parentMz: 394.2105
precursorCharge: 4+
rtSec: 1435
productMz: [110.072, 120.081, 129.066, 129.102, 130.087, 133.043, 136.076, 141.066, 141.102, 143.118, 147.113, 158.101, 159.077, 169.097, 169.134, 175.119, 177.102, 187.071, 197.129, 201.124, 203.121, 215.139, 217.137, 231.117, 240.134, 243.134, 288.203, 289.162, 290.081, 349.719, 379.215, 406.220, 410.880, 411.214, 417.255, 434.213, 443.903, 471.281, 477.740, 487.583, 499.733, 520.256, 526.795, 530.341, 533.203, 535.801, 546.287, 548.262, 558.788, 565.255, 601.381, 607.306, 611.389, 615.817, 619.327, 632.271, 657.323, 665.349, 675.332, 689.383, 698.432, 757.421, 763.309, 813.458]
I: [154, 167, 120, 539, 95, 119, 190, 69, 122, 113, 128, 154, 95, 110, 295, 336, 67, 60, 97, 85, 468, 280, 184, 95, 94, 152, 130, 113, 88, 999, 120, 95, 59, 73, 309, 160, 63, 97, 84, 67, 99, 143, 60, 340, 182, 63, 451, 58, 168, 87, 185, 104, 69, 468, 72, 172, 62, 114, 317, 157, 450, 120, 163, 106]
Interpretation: IMVC[Carbamidomethyl]EKDPALKNR (0.99)
PTMs: carbamidomethylation on C4
Calculated mass: 1572.8116 Da
Precursor mass error: +0.8 ppm
Bonds covered: 12 of 12
Residues whose order the peaks leave open: none
Identified fragments: immonium C(cam) = 133.043, y1 = 175.119, a2 = 217.137, y2 = 289.162, y6++ = 349.719, y10+++ = 410.880, y10+++ isotope = 411.214, y3 = 417.255, y11+++ = 443.903, y8++ = 471.281, y12+++ = 487.583, y9-H2O++ = 526.795, y4 = 530.341, internal C[Carbamidomethyl]EKD = 533.203, y9++ = 535.801, y5 = 601.381, y10-NH3++ = 607.306, y10++ = 615.817, y11++ = 665.349, y6 = 698.432, y7 = 813.458

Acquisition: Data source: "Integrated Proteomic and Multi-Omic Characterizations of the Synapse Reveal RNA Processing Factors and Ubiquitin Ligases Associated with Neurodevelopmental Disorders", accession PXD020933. Species in the dataset: Homo sapiens and Mus musculus. The study maps the composition of the excitatory synapse by proteomics of postsynaptic density (PSD) preparations from human iPSC-derived induced neurons and third-trimester fetal human cortex. It also maps the interactors of the neurodevelopmental disorder proteins CUL3 and DDX3X by immunoprecipitation from adult mouse cortex, with IgG as control. Experimental condition: strain: hiPSC-derived induced neurons; material: induced neurons; time: 3 weeks; extract: postsynaptic density fraction. The proteins underwent trypsin digestion. Spectra were recorded on Q Exactive using HCD fragmentation.